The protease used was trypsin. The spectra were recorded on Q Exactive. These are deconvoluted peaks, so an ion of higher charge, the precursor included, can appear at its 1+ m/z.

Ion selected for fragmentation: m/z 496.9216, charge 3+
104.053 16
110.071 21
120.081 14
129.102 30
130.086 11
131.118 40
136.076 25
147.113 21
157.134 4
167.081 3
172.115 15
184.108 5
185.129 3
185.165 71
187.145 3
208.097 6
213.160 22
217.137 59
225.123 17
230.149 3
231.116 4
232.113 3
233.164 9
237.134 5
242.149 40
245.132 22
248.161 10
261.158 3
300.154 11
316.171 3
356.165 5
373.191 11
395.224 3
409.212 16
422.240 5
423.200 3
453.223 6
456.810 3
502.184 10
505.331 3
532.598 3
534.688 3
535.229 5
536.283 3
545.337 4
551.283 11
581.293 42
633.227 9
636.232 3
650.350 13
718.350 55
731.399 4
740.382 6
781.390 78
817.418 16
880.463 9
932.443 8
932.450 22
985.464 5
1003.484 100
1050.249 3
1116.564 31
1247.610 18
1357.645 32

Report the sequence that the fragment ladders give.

From precursor m/z 496.9216 and charge 3+, the neutral mass comes to 1487.743 Da.

y-ion ladder, read starting at the C-terminus, from H2O plus a proton (19.018):
y1 147.113: +128.095 = K
y2 248.161: +101.048 = T
y3 395.224: +147.063 = F
y? 581.293: +186.069 = a gap, perhaps W, or A + D, or E + G
y? 718.350: +137.057 = H
y? 817.418: +99.068 = V
y? 932.450: +115.032 = D
y? 1003.484: +71.034 = A
y? 1116.564: +113.080 = L/I
y? 1247.610: +131.046 = M
From the final y ion to the whole peptide (MH+): 241.14 = a gap, perhaps L/I + Q

With a proton (1.007) as the starting point, the b ladder from the N-terminus reads:
b2 242.149: +241.142 = a gap, perhaps L/I + Q
b3 373.191: +131.042 = M

Putting the steps together: <gap 241.142>MLADVH<gap 186.069>FTK. This is not a full sequence. Mass does not tell L from I, so L stands for either.

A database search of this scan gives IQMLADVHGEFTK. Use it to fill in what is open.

241.142 = IQ (calculated 241.143)
186.069 = GE (calculated 186.064)
Calculated mass 1487.744 Da; observed 1487.743 Da.

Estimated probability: 99%
Peak labels: 104.05 = M immonium, 110.07 = H immonium, 120.08 = F immonium, 129.10 = y1-H2O, 130.09 = y1-NH3, 147.11 = y1, 157.13 = internal LA-CO, 185.13 = internal LA, 217.14 = internal ML-CO, 225.12 = b2-NH3, 230.15 = y2-H2O, 237.13 = internal VH, 242.15 = b2, 245.13 = internal ML, 248.16 = y2, 300.15 = internal LAD, 316.17 = internal MLA, 356.17 = b3-NH3, 373.19 = b3, 395.22 = y3, 409.21 = y7^2, 423.20 = internal ADVH, 581.29 = y5, 718.35 = y6, 817.42 = y7, 932.45 = y8, 985.46 = y9-H2O, 1003.48 = y9, 1116.56 = y10, 1247.61 = y11, 1357.65 = y12-H2O